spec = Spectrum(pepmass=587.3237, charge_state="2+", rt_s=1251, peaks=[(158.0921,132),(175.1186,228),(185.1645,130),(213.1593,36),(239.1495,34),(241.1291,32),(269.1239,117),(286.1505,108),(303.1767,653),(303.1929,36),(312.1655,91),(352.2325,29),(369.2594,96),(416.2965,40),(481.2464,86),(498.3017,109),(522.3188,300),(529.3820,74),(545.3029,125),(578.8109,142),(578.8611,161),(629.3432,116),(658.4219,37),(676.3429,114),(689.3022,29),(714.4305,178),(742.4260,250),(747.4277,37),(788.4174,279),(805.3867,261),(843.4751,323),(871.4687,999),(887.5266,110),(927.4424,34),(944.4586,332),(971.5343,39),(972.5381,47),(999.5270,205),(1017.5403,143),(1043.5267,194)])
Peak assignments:
175.1186  y1
303.1767  y2
545.3029  y4
676.3429  y5
805.3867  y6
481.2464  y7++
213.1593  b2
369.2594  b3
498.3017  b4
629.3432  b5
742.4260  b6
871.4687  b7
999.5270  b8
158.0921  y1-NH3
286.1505  y2-NH3
944.4586  y7-NH3
1043.5267  y8-NH3
352.2325  b3-NH3
185.1645  a2
714.4305  a6
843.4751  a7
971.5343  a8
578.8109  precursor-NH3++
972.5381  a8 M+1
Rank 1: IVREMLEQR
Confidence: firm, 99%
Lower-ranked matches: none found
Mass error: -0.6 ppm | Observed mass: 1172.633 Da | Residues the ladder does not order: I1-V2

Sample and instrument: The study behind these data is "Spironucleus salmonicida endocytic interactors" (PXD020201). The sample was sourced from Spironucleus salmonicida. Protease: trypsin. The instrument used was Orbitrap Fusion Lumos.